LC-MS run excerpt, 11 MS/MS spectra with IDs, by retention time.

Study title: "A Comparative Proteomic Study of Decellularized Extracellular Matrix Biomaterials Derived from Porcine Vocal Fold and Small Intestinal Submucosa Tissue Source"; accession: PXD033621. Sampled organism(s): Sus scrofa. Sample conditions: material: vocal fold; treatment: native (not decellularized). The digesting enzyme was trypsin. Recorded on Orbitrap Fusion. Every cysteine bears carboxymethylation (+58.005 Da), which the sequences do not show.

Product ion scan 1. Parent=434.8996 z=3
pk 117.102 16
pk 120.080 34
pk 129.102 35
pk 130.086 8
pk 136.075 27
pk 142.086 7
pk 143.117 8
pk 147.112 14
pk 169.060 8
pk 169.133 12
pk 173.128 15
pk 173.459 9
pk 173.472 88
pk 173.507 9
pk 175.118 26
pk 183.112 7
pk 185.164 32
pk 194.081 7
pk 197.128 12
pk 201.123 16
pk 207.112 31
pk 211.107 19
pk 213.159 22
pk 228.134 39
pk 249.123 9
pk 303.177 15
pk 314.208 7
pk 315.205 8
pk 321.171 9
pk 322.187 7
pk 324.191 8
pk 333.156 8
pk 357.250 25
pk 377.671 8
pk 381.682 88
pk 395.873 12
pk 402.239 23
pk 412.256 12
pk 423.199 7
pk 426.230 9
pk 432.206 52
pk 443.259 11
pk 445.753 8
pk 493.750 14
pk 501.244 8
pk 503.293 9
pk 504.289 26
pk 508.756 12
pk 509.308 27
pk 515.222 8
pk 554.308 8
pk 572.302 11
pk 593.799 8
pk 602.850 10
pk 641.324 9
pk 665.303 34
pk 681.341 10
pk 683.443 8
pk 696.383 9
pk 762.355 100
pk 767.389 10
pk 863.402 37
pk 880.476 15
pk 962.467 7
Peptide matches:
#1 VQLVTPCGSGKR (0.99)
Theoretical neutral mass: 1301.6762 Da; Matched intensity: 39%
Fragment annotation:
| m/z | ion |
|---|---|
| 762.36 | y7 |
| 381.68 | y7^2 |
| 432.21 | y8^2 |
| 228.13 | b2 |
| 863.40 | y8 |
| 665.30 | y6 |
| 504.29 | y5 |
| 175.12 | y1 |
| 211.11 | b2-17 |
| 324.19 | b3-17 |
| 593.80 | y11-17^2 |
| 333.16 | y6^2 |
| 314.21 | internal-LVT |
| 962.47 | y9 |
| 423.20 | y8-18^2 |

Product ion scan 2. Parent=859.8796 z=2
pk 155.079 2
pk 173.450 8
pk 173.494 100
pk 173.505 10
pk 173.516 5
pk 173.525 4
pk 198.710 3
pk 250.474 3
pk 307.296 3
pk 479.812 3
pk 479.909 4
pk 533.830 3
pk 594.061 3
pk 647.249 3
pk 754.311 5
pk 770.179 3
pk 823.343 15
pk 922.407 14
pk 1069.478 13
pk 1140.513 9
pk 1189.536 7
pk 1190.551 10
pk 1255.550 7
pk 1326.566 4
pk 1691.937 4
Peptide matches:
#1 FGSTADAFVSDDETTR (0.90)
Theoretical neutral mass: 1717.7431 Da; Matched intensity: 25%
Fragment annotation:
| m/z | ion |
|---|---|
| 823.34 | y7 |
| 922.41 | y8 |
| 1069.48 | y9 |
| 1140.51 | y10 |
| 1255.55 | y11 |
| 1326.57 | y12 |

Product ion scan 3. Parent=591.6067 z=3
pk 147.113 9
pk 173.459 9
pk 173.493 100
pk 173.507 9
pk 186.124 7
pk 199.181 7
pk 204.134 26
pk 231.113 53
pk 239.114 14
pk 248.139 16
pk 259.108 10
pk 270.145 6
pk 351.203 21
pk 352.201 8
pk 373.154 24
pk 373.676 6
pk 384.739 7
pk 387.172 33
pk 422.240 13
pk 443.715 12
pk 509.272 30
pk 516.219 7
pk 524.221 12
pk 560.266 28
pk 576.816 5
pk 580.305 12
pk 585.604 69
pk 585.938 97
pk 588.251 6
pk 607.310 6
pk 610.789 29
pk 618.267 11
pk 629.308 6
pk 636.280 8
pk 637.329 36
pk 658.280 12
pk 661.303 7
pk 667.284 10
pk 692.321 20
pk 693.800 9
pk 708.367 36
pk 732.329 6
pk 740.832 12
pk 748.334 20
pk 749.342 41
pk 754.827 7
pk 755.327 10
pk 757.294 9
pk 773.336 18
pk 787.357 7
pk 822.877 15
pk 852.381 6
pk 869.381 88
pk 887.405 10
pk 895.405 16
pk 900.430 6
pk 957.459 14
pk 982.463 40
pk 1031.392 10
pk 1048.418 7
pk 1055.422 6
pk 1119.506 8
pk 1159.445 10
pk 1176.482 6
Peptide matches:
#1 QFNYTHICAGASAFGK (0.99)
Theoretical neutral mass: 1771.7988 Da; Matched intensity: 68%
Fragment annotation:
| m/z | ion |
|---|---|
| 585.94 | precursor-18^3 13C |
| 869.38 | y9 |
| 585.60 | precursor-18^3 |
| 749.34 | y14^2 |
| 982.46 | y10 |
| 637.33 | y7 |
| 708.37 | y8 |
| 387.17 | b6-18^2 |
| 509.27 | y5 |
| 610.79 | y12^2 |
| 560.27 | y11^2 |
| 204.13 | y2 |
| 373.15 | b3-17 |
| 351.20 | y3 |
| 692.32 | y13^2 |
| 773.34 | b6-18 |
| 248.14 | a2 |
| 822.88 | y15^2 |
| 239.11 | internal-TH |
| 422.24 | y4 |
| 580.31 | y6 |
| 443.72 | b7-18^2 |
| 524.22 | b8-18^2 |
| 740.83 | y14-17^2 |
| 259.11 | b2-17 |
| 887.41 | b7-17 |
| 667.28 | b12-18^2 |
| 147.11 | y1 |
| 636.28 | b5-18 |
| 516.22 | internal-NYTH |
| 186.12 | y2-18 |
| 1048.42 | b8-17 |
| 1176.48 | b10-17 |
| 588.25 | b10-18^2 |

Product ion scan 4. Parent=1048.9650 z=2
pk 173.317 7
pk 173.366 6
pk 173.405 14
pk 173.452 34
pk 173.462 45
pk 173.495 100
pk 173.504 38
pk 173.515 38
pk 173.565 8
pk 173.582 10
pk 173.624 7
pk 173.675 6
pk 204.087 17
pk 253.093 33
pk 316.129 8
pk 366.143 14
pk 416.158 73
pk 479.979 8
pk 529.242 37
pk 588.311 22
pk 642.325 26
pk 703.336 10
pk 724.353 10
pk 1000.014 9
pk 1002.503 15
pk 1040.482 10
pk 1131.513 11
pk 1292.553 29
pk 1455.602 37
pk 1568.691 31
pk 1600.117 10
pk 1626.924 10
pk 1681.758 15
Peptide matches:
#1 DHYILYCEGELDGQEVR (0.99)
Theoretical neutral mass: 2095.9157 Da; Matched intensity: 45%
Fragment annotation:
| m/z | ion |
|---|---|
| 416.16 | b3 |
| 1455.60 | y12 |
| 529.24 | b4 |
| 253.09 | b2 |
| 1568.69 | y13 |
| 1292.55 | y11 |
| 642.33 | b5 |
| 588.31 | y5 |
| 1681.76 | y14 |
| 1002.50 | y9 |
| 1131.51 | y10 |
| 703.34 | y6 |

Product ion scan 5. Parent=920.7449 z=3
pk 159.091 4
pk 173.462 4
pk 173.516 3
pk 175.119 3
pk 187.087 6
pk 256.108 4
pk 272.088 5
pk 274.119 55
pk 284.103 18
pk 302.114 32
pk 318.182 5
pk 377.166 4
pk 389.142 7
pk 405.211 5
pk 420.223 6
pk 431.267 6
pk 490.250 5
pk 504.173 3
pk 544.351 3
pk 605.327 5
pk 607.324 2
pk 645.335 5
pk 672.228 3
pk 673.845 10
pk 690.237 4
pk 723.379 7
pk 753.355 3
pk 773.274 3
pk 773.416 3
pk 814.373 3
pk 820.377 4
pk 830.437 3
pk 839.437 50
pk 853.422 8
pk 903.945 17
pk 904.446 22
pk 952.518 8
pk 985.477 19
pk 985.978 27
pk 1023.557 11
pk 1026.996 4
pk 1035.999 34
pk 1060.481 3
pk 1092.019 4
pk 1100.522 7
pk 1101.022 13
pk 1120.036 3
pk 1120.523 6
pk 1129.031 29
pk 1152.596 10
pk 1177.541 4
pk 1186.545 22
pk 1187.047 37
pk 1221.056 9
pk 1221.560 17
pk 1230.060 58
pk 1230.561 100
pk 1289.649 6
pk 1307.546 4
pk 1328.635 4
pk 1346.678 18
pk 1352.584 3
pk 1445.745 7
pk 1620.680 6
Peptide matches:
#1 DWSDGETYTCVVGHEALPHTVTER (0.99)
Theoretical neutral mass: 2759.2133 Da; Matched intensity: 90%
Fragment annotation:
| m/z | ion |
|---|---|
| 1230.56 | y22^2 13C |
| 1230.06 | y22^2 |
| 274.12 | a2 |
| 839.44 | y7 |
| 1187.05 | y21^2 13C |
| 1036.00 | y18^2 |
| 302.11 | b2 |
| 1129.03 | y20^2 |
| 985.98 | y17^2 13C |
| 904.45 | y16^2 13C |
| 1186.55 | y21^2 |
| 985.48 | y17^2 |
| 1346.68 | y12 |
| 284.10 | b2-18 |
| 903.95 | y16^2 |
| 1221.56 | y22-18^2 13C |
| 1101.02 | y19^2 13C |
| 1023.56 | y9 |
| 1152.60 | y10 |
| 673.85 | y12^2 |
| 1221.06 | y22-18^2 |
| 853.42 | y15^2 |
| 952.52 | y8 |
| 1100.52 | y19^2 |
| 723.38 | y13^2 |
| 389.14 | b3 |
| 1445.75 | y13 |
| 1289.65 | y11 |
| 420.22 | y7^2 |
| 1120.52 | y20-17^2 |
| 405.21 | y3 |
| 605.33 | y5 |
| 645.34 | y11^2 |
| 1177.54 | y21-18^2 |
| 690.24 | b6 |
| 159.09 | W immonium |
| 820.38 | y22^3 |
| 1027.00 | y18-18^2 |
| 175.12 | y1 |
| 773.27 | b7-18 |
| 672.23 | b6-18 |
| 504.17 | b4 |
| 1120.04 | y20-18^2 |

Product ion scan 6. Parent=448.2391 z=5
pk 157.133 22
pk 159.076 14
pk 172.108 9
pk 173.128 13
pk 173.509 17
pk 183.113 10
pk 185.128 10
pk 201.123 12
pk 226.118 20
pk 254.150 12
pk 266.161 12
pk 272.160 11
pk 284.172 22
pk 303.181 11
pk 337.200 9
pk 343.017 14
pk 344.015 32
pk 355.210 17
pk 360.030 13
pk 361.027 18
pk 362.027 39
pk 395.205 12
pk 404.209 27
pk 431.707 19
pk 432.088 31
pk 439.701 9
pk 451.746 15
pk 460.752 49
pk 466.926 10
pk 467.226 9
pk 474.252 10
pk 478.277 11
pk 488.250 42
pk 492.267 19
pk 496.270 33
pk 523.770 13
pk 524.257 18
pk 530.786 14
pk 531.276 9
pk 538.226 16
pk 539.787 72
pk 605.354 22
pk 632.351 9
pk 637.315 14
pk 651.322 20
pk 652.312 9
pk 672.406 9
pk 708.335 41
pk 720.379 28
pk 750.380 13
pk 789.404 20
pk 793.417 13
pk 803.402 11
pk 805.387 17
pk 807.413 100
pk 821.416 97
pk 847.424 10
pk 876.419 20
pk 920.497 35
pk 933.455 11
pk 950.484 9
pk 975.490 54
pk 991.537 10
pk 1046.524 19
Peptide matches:
#1 AVGHLDDLPGALSALSDLHAHK (0.99)
Theoretical neutral mass: 2236.1600 Da; Matched intensity: 70%
Fragment annotation:
| m/z | ion |
|---|---|
| 807.41 | y7 |
| 821.42 | b8 |
| 539.79 | y10^2 |
| 975.49 | b10 |
| 460.75 | y8^2 |
| 488.25 | b10^2 |
| 708.34 | b7 |
| 920.50 | y8 |
| 496.27 | y9^2 |
| 720.38 | y6 |
| 404.21 | y7^2 |
| 284.17 | y2 |
| 605.35 | y5 |
| 157.13 | internal-AL-28 |
| 789.40 | y7-18 |
| 226.12 | internal-PGA |
| 1046.52 | b11 |
| 492.27 | y4 |
| 355.21 | y3 |
| 451.75 | y8-18^2 |
| 159.08 | internal-SA |
| 530.79 | y10-18^2 |
| 793.42 | a8 |
| 173.13 | internal-LS-28 |
| 523.77 | b11^2 |
| 266.16 | y2-18 |
| 395.21 | y7-18^2 |
| 201.12 | internal-LS |
| 254.15 | internal-ALS-18 |
| 478.28 | b5 |
| 803.40 | b8-18 |
| 272.16 | internal-ALS |
| 303.18 | y5^2 |
| 991.54 | y9 |
| 185.13 | internal-AL |
| 183.11 | internal-LS-18 |
| 531.28 | y10-17^2 |
| 337.20 | y3-18 |

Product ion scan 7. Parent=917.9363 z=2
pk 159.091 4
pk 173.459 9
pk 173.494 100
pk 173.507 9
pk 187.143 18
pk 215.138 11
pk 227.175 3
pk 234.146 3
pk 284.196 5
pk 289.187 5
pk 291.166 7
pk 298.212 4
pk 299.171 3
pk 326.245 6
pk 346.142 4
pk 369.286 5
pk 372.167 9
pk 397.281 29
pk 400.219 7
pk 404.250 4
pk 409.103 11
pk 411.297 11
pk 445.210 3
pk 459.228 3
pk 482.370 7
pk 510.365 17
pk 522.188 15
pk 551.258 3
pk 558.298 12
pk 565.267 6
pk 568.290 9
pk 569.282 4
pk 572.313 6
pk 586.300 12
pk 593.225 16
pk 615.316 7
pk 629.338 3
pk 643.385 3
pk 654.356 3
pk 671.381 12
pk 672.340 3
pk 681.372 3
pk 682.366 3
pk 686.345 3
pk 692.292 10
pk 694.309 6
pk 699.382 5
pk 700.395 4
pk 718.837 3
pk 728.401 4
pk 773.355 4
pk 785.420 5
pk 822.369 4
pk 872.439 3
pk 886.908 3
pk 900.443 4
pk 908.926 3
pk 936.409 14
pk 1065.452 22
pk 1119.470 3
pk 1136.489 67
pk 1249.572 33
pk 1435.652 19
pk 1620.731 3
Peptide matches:
#1 TLGQWIAENQECLGSK (0.99)
Theoretical neutral mass: 1833.8567 Da; Matched intensity: 43%
Fragment annotation:
| m/z | ion |
|---|---|
| 1136.49 | y10 |
| 1249.57 | y11 |
| 1065.45 | y9 |
| 1435.65 | y12 |
| 187.14 | a2 |
| 936.41 | y8 |
| 586.30 | b5 |
| 215.14 | b2 |
| 372.17 | internal-GQW |
| 568.29 | b5-18 |
| 400.22 | b4 |
| 291.17 | y3 |
| 565.27 | y5 |
| 694.31 | y6 |
| 699.38 | b6 |
| 404.25 | y4 |
| 159.09 | W immonium |
| 822.37 | y7 |
| 773.36 | y13-18^2 |
| 908.93 | precursor-18^2 |
| 681.37 | b6-18 |
| 1620.73 | y14 |
| 234.15 | y2 |
| 299.17 | internal-LGQ |
| 1119.47 | y10-17 |

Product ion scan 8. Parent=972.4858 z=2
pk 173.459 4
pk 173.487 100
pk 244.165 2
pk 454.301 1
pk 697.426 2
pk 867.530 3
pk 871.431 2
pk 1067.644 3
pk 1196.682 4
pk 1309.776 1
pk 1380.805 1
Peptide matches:
#1 GTDECAIESIAVAATPIPK (0.90)
Theoretical neutral mass: 1942.9558 Da; Matched intensity: 14%
Fragment annotation:
| m/z | ion |
|---|---|
| 1196.68 | y12 |
| 1067.64 | y11 |
| 867.53 | y9 |
| 244.17 | y2 |
| 697.43 | y7 |
| 1309.78 | y13 |
| 454.30 | y4 |
| 1380.81 | y14 |

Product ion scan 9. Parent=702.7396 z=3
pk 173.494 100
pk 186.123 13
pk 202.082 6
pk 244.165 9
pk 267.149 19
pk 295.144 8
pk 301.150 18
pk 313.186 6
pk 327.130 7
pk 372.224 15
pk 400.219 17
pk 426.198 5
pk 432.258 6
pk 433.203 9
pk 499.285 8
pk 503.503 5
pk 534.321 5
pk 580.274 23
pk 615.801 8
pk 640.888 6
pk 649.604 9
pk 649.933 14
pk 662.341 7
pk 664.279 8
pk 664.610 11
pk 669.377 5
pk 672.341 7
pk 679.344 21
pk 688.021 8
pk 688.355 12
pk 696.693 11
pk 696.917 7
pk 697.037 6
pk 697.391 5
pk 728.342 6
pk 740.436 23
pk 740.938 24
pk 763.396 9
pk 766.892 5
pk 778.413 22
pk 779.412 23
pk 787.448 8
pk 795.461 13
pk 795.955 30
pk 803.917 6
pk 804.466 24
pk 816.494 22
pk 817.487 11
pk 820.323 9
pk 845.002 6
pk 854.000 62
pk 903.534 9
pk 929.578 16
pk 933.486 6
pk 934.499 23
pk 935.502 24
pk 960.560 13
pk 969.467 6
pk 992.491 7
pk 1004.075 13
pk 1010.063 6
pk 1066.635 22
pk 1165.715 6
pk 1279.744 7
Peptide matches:
#1 VSNVVQSLNVHLGTLIGLSR (0.99)
Theoretical neutral mass: 2105.1957 Da; Matched intensity: 41%
Fragment annotation:
| m/z | ion |
|---|---|
| 854.00 | y16^2 |
| 795.96 | y15-17^2 |
| 740.94 | y14^2 13C |
| 804.47 | y15^2 |
| 740.44 | y14^2 |
| 1066.64 | y10 |
| 816.49 | y8 |
| 301.15 | b3 |
| 400.22 | b4 |
| 929.58 | y9 |
| 372.22 | a4 |
| 1004.08 | y19^2 |
| 960.56 | y18^2 |
| 795.46 | y15-18^2 |
| 903.53 | y17^2 |
| 499.29 | b5 |
| 696.92 | y13^2 |
| 1279.74 | y12 |
| 313.19 | internal-NVV |
| 432.26 | y4 |
| 1165.72 | y11 |
| 845.00 | y16-18^2 |
Looks chimeric with: GMSLNLEPDNVGVVVFGNDK (3+), giving y4 433.20, y5 580.27, y6 679.34, y7 778.41, y9 934.50

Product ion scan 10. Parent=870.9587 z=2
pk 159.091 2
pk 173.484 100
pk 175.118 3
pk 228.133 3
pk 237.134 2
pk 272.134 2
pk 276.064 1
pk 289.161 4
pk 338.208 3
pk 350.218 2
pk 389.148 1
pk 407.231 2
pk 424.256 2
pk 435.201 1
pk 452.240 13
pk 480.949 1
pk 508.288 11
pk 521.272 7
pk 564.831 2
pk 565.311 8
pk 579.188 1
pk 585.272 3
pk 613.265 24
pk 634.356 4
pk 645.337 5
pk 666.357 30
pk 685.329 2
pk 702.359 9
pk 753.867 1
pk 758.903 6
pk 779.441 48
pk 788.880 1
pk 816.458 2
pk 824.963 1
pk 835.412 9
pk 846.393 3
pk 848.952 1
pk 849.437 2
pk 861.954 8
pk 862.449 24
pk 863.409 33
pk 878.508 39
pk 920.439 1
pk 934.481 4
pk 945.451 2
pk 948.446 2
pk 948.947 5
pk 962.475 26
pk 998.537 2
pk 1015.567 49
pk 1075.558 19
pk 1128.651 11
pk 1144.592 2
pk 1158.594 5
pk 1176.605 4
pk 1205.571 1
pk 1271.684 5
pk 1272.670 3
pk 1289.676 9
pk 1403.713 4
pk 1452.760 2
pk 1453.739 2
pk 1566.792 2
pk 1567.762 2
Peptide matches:
#1 [Gln->pyro-Glu]-QLLNCLHVITLYNR (0.99)
Theoretical neutral mass: 1739.9029 Da; Matched intensity: 70%
Fragment annotation:
| m/z | ion |
|---|---|
| 1015.57 | y8 |
| 779.44 | y6 |
| 878.51 | y7 |
| 863.41 | b7 |
| 666.36 | y5 |
| 962.48 | b8 |
| 613.27 | b5 |
| 862.45 | precursor-17^2 |
| 1075.56 | b9 |
| 1128.65 | y9 |
| 508.29 | y8^2 |
| 702.36 | y11^2 |
| 835.41 | a7 |
| 565.31 | y4 |
| 861.95 | precursor-18^2 |
| 758.90 | y12^2 |
| 1158.59 | b10-18 |
| 1271.68 | b11-18 |
| 289.16 | y2 |
| 934.48 | a8 |
| 1403.71 | y11 |
| 1176.61 | b10 |
| 338.21 | b3 |
| 228.13 | internal-LN |
| 175.12 | y1 |
| 585.27 | a5 |
| 1272.67 | b11-17 |
| 272.13 | y2-17 |
| 1452.76 | b12 |
| 1566.79 | b13 |
| 564.83 | y9^2 |
| 237.13 | internal-HV |
| 998.54 | y8-17 |
| 350.22 | internal-LHV |
| 945.45 | b8-17 |
| 276.06 | internal-NC |
| 435.20 | y3-17 |
| 389.15 | internal-LNC |

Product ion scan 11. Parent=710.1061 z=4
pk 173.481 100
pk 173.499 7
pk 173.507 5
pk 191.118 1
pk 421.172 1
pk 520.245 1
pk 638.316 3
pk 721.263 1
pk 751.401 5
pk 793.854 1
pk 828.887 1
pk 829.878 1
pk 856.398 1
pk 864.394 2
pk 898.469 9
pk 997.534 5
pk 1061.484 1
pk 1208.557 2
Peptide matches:
#1 FASDVFSTNFKDPEAAIVFINDYVK (0.90)
Theoretical neutral mass: 2836.3960 Da; Matched intensity: 19%
Fragment annotation:
| m/z | ion |
|---|---|
| 898.47 | y7 |
| 751.40 | y6 |
| 997.53 | y8 |
| 638.32 | y5 |
| 864.39 | b16^2 |
| 520.25 | b5 |
| 828.89 | b15^2 |
| 191.12 | a2 |
| 421.17 | b4 |